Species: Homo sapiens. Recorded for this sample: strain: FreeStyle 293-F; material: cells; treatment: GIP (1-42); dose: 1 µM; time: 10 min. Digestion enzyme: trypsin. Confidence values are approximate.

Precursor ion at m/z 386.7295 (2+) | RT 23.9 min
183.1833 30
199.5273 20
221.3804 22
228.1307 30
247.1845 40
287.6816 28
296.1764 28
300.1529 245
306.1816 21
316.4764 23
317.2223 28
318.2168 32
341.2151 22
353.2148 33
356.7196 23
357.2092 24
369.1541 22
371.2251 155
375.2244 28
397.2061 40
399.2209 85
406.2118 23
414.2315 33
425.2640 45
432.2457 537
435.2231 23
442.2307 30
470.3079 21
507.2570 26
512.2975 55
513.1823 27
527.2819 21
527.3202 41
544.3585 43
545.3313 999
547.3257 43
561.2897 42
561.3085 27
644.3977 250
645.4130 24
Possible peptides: {"[+57.0215]-AVLGEVK": "85%"}
PTMs: carbamidomethylation on the N-terminus | Elemental formula: C34H61N9O11 | Calculated monoisotopic mass: 771.4491 Da | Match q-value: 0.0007 | Species: Homo sapiens | Observed mass: 771.444 Da | Order taken from the database: V6-K7
Annotation:
mz,ion
545.3313,y5
432.2457,y4
644.3977,y6
300.1529,int. LGE
399.2209,int. VLGE
527.3202,y5-H2O
414.2315,y4-H2O
228.1307,b2
375.2244,y3
357.2092,y3-H2O
341.2151,b3
527.2819,b5